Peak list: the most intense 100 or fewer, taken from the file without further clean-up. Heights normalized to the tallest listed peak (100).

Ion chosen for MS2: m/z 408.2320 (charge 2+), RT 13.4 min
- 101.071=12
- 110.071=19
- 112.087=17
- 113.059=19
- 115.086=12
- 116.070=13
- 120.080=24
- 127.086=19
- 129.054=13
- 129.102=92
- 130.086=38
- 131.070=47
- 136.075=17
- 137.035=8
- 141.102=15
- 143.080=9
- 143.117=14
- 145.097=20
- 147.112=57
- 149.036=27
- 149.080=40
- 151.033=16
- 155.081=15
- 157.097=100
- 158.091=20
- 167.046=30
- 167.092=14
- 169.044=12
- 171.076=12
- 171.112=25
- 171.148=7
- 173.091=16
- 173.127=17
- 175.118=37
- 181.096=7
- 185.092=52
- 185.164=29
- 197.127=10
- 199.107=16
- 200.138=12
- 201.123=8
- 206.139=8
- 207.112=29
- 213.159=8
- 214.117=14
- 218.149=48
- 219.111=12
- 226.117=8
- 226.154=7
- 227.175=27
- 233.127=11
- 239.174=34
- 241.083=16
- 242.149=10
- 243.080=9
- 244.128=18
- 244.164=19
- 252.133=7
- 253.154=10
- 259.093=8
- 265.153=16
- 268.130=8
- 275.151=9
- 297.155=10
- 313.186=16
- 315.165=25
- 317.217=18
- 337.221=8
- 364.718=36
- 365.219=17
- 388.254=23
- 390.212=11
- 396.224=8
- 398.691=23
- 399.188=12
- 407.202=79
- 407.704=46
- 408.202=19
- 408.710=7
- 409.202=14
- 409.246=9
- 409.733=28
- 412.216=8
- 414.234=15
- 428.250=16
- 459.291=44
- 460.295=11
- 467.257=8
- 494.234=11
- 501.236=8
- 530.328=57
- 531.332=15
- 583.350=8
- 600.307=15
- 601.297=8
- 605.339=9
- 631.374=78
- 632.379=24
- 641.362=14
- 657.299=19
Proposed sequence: SPTAAAVAK
Match confidence: 0.99
Modifications: none | Calculated mass: 814.4549 Da | Error: -6.6 ppm | Source protein: Nucleoprotein TPR (TPR, P12270) | Organism: Homo sapiens | Observed mass: 814.449 Da | Residues the ladder does not order: none
Identified fragments: y1-H2O+ at 129.102, y1-NH3+ at 130.086, y1+ at 147.112, a2+ at 157.097, b2+ at 185.092, y2-H2O+ at 200.138, y2-NH3+ at 201.123, int AAA at 214.117, y2+ at 218.149, int TAA-H2O at 226.117, int AAV at 242.149, int TAA at 244.128, b3-H2O+ at 268.130, int AAAV at 313.186, int TAAA at 315.165, y3+ at 317.217, y8++ at 364.718, y8++ isotope at 365.219, y4+ at 388.254, int PTAAA at 412.216, y5+ at 459.291, y5+ isotope at 460.295, y6+ at 530.328, y6+ isotope at 531.332, y7+ at 631.374, y7+ isotope at 632.379

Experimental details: Organism: Homo sapiens. The sample: run type: fraction series; strain: MHCC97H; material: cells; health: hepatocellular carcinoma; method: Q Exactive, data-dependent LC-MS/MS. Fragmentation type: HCD.